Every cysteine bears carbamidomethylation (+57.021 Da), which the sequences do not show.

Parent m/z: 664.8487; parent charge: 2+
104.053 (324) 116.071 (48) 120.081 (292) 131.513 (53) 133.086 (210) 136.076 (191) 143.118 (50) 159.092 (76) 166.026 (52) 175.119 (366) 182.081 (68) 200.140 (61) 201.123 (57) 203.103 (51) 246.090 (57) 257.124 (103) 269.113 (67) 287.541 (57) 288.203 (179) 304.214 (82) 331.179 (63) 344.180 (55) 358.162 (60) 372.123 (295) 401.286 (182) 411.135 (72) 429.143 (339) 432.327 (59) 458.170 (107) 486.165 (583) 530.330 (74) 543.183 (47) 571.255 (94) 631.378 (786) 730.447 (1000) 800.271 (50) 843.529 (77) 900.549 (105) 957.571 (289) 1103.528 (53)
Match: [-17.0265]-QEMGGIVTELIR, 0.99
Chemical formula: C57H97N15O19S; Calculated mass: 1327.6806 Da; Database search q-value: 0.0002; Order not fixed by the main ion series: Q1-M3
Explained peaks:
730.447: y6+
631.378: y5+
486.165: b5+
175.119: y1+
429.143: b4+
104.053: immonium M
372.123: b3+
957.571: y9+
401.286: y3+
288.203: y2+
458.170: a5+
900.549: y8+
843.529: y7+
530.330: y4+
411.135: b4-H2O+
246.090: internal MGG
201.123: internal VT
344.180: internal TEL

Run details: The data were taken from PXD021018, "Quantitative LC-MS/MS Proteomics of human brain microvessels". The sample was sourced from Homo sapiens. Label-free quantitative proteomics of microvessels isolated from human brain samples to measure drug-metabolizing enzymes, transporters and other proteins for use in physiologically based pharmacokinetic models. The samples are individual donor brains. Experimental condition: material: brain microvessels; extract: tryptic peptides (FASP). The sample was digested using trypsin. Measured on Q Exactive HF (HCD).